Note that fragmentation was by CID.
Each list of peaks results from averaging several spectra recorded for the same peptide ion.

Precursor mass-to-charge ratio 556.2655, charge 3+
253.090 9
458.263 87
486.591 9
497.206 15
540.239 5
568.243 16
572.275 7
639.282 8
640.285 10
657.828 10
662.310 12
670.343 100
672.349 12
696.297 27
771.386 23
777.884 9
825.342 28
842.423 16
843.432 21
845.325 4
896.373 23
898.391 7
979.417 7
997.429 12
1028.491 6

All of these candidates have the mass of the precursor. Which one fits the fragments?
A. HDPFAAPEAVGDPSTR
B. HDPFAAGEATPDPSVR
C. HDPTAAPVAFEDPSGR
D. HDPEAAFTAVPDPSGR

Best fit: B
The matched b and y ions number 6 for A, 13 for B, 1 for C and 1 for D.

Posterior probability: 0.99
Annotated peaks: 458.26 [y4+] | 670.34 [y6+] | 771.39 [y7+] | 842.42 [y8+] | 1028.49 [y10+] | 253.09 [b2+] | 497.21 [b4+] | 568.24 [b5+] | 639.28 [b6+] | 696.30 [b7+] | 825.34 [b8+] | 896.37 [b9+] | 997.43 [b10+] | 979.42 [b10-H2O+]